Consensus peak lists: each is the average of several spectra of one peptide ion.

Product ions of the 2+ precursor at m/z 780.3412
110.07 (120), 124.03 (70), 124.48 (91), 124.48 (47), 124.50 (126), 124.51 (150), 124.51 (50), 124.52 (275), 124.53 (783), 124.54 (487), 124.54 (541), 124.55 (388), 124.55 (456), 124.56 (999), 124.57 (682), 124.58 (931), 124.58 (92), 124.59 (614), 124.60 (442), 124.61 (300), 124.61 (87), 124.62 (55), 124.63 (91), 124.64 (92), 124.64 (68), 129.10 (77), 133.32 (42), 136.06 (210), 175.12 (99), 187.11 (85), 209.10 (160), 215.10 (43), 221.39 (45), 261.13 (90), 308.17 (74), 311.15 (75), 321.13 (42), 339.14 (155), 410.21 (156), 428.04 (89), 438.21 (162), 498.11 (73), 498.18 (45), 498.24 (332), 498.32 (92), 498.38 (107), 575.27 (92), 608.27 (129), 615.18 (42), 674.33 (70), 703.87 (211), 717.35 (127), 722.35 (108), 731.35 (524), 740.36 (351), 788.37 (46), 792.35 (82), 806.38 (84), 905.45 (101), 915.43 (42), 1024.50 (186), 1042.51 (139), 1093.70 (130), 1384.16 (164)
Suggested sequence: GGSHVH(+79.97)VFSPNGER 0.90
Modifications: phosphorylation on H6
Molecular formula: C63H95N22O23P
Calculated monoisotopic mass: 1558.6678 Da
Bonds covered: 5 of 13
From protein: Uncharacterized protein YidR (yidR, P31455)
Position in protein: 136-149
Protein's organism: Escherichia coli
Order taken from the database: G1-H4, F8-E13
Peak assignments:
110.07,immonium H
175.12,y1
311.15,a4
321.13,b4-18
339.14,b4
410.21,a5
438.21,b5
731.35,prec-98^2+
788.37,y7-18
806.38,y7
905.45,y8

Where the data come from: Sample species: Escherichia coli. Tandem mass spectra were obtained by HCD.